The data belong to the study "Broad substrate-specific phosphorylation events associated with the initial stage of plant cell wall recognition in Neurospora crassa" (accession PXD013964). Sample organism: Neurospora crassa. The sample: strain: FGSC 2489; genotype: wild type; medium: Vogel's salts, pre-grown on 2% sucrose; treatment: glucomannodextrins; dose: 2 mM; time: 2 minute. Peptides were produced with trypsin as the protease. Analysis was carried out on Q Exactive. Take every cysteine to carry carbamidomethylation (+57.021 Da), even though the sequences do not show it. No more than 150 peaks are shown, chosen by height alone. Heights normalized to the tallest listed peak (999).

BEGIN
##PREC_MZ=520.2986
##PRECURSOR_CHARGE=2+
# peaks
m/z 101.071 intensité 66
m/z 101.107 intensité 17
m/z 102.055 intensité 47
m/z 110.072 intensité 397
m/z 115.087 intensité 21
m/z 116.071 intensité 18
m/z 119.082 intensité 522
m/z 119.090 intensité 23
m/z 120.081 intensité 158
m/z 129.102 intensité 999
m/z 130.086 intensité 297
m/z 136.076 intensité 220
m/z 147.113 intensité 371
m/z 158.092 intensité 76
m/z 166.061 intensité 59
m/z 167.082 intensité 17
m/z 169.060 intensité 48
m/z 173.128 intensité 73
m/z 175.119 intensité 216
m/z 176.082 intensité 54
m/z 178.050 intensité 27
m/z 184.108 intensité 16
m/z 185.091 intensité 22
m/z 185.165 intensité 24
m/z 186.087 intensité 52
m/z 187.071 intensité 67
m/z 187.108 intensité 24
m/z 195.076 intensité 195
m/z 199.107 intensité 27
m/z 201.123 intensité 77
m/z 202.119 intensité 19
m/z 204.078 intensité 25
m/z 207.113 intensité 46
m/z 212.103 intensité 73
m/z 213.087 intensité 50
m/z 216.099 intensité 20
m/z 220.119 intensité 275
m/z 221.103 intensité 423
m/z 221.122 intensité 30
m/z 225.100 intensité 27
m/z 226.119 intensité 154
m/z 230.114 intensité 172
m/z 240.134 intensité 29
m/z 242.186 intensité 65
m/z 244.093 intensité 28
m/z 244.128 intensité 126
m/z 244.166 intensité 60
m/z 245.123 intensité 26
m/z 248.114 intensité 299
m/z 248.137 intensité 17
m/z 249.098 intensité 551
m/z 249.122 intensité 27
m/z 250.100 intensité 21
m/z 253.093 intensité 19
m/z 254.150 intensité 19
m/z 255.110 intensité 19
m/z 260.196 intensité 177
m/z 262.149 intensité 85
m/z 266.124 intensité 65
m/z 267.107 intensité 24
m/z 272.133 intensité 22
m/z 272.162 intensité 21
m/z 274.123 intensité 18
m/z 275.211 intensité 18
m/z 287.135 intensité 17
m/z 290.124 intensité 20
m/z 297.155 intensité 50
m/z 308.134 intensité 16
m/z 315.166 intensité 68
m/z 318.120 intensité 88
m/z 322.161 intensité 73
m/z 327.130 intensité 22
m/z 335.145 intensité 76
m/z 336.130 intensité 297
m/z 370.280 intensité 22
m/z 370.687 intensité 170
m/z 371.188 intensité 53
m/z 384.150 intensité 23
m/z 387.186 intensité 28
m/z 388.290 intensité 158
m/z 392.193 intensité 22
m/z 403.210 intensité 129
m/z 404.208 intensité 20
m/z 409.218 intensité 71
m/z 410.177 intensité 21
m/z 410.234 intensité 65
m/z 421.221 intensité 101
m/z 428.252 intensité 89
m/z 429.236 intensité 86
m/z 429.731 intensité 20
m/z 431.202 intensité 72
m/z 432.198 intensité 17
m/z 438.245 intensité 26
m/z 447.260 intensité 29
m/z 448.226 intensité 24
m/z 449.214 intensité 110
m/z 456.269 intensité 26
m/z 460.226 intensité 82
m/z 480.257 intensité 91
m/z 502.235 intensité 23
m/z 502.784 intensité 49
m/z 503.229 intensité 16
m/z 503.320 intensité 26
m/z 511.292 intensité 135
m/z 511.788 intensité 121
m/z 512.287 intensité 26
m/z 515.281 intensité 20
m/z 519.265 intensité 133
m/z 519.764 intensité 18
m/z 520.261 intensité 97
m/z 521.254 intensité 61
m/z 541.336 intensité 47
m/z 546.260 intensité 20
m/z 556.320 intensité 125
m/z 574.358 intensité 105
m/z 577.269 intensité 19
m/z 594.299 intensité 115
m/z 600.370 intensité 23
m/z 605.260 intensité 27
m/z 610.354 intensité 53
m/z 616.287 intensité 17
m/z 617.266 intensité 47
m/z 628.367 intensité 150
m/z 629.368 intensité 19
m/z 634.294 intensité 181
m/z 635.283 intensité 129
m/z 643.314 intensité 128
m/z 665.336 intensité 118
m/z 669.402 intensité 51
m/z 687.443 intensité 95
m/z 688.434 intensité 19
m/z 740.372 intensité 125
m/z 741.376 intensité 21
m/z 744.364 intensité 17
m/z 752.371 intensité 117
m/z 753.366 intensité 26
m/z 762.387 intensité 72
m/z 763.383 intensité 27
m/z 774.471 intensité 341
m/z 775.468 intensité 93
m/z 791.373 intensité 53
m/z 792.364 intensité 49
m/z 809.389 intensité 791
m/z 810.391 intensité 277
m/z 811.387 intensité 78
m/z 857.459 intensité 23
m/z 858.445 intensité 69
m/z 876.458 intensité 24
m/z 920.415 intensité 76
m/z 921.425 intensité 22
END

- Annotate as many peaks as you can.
  y1 +K: 147.113
y2 +L: 260.196
y3 +K: 388.290
y4 +D: 503.320
y5 +A: 574.358
y6 +L: 687.443
y7 +S: 774.471
y8(2+) +H: 456.269
b2 +QH: 266.124
y1-H2O: 129.102
y1-NH3: 130.086
y2-H2O: 242.186
y3-H2O: 370.280
y8-H2O(2+): 447.260
b2-H2O: 248.114
b2-NH3: 249.098
b3-H2O: 335.145
b3-NH3: 336.130
b4-H2O: 448.226
b4-NH3: 449.214
b6-H2O: 634.294
b6-NH3: 635.283
b7-H2O: 762.387
b8-NH3: 876.458
b8-H2O(2+): 438.245
a1: 101.071
prec-H2O(2+): 511.292
internal-SLA-H2O: 254.150
internal-SLA: 272.162
internal-ADK: 315.166
internal-SLAD: 387.186
internal-HSLA: 409.218
internal-LADK: 428.252
immonium K: 101.107
immonium H: 110.072
b2-NH3 isotope: 250.100
y7 isotope: 775.468

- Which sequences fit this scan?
  QHSLADKLK
Confidence: 99%
Competing matches: none close